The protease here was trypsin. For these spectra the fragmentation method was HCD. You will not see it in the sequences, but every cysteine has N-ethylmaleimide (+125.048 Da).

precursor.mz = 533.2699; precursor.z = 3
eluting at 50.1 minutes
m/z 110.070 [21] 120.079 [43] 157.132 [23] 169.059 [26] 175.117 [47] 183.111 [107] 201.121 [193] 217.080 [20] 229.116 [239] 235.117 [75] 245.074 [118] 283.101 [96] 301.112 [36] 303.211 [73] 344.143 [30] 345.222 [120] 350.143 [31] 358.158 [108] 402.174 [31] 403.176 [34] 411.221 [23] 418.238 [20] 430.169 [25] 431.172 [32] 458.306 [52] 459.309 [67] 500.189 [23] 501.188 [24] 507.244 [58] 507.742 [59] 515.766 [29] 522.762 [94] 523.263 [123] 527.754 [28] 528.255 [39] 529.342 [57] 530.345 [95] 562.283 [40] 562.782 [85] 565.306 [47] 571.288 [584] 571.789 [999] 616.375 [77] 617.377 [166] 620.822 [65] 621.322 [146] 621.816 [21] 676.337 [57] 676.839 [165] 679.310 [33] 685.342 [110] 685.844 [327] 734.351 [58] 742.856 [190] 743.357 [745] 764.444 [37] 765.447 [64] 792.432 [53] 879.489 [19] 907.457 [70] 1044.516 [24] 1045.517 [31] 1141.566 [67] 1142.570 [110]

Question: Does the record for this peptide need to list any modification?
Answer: No, there is none to report.

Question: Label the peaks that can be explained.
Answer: 303.21 y2 +RK; 418.24 y3 +D; 565.31 y4 +F; 792.43 y6 +NL; 907.46 y7 +D; 1044.52 y8 +H; 522.76 y8^2; 1141.57 y9 +P; 571.29 y9^2; 620.82 y10^2 +V; 685.34 y11^2 +E; 742.86 y12^2 +D; 229.12 b2 +LD; 358.16 b3 +E; 562.28 y9-18^2; 676.34 y11-18^2; 201.12 a2; 344.14 DEV internal; 350.14 PHD internal; 110.07 H immonium; 120.08 F immonium; 523.26 y8^2 M+1

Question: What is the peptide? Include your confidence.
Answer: LDEVPHDNLFDRK, probability 99%

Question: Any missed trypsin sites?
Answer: 1: after R12.

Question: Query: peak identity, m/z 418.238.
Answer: The peak at m/z 418.238 belongs to y3, i.e. the last 3 residues (DRK), charge 1+.

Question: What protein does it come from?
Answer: Chaperonin Cpn60/TCP-1 family (Rt10032_c09g3868, A0A511KHJ6, Rhodotorula toruloides), residues 481 to 493; number of other genes with the same peptide: 3.